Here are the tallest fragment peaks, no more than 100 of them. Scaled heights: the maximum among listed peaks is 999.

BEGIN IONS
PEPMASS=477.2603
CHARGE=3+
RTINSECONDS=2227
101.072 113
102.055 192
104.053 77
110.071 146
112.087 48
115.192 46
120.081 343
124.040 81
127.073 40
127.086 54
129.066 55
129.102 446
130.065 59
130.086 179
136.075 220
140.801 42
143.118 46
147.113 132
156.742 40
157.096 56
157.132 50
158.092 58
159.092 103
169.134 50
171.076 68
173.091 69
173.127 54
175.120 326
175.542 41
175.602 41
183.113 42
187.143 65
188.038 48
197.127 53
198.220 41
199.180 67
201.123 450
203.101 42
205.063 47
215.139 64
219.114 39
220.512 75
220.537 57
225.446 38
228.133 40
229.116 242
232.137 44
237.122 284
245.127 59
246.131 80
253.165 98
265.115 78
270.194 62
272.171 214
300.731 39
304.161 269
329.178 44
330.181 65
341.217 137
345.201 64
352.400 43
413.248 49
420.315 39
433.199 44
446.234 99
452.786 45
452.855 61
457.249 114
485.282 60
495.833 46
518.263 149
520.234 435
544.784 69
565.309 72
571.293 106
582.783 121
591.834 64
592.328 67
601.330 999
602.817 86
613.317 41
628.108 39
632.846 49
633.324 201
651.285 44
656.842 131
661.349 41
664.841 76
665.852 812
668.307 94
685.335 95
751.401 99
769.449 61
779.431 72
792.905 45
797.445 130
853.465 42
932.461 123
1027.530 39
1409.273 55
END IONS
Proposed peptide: VELRPTTLSEER [firm]
Modified residues: none
Formula: C60H104N18O22
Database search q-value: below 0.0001
Source protein: Uncharacterized protein C15orf39 (C15orf39, Q6ZRI6)
Species: Homo sapiens
Fragment matches:
ion	m/z
y1	175.120
y2	304.161
y3	433.199
y4	520.234
y5	633.324
y8	932.461
y9++	544.784
y10++	601.330
y11++	665.852
b2	229.116
b7	797.445
y1-NH3	158.092
y10-H2O++	592.328
y11-H2O++	656.842
b7-H2O	779.431
a2	201.123
a7	769.449
E immonium	102.055
R-NH3 immonium	112.087

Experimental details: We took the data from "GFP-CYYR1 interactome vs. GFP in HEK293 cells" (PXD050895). Taxonomy: Homo sapiens. Digestion: trypsin. How were the spectra acquired? On Q Exactive HF-X, using HCD.